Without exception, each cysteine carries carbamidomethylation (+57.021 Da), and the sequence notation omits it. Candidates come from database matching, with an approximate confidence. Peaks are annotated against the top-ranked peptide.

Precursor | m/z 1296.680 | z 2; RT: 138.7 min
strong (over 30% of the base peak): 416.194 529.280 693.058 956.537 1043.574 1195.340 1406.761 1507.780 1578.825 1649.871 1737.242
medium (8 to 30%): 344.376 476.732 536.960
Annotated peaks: {"956.537": "y9", "1043.574": "y10 +S", "1406.761": "y13 +SLY", "1507.780": "y14 +T", "1578.825": "y15 +A", "1649.871": "y16 +A", "416.194": "internal PGNF"}
Top hit: SVVEPGNFIAATSLYSPESIQAIAK, probable
Molecular formula: C117H186N28O38; Calculated monoisotopic mass: 2591.3483 Da; Bonds covered: 6 of 24; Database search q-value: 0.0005; From protein: D-beta-hydroxybutyrate dehydrogenase, mitochondrial (BDH1, Q02338); Protein positions: 234-258; Protein's organism: Homo sapiens; Measured neutral mass: 2591.345 Da; Order taken from the database: S1-I9, S13-Y15, P17-K25

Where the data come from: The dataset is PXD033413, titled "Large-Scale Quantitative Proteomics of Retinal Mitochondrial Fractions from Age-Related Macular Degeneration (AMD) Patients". The sample comes from Homo sapiens. For digestion, trypsin was used. Analysis was carried out on Orbitrap Fusion Lumos.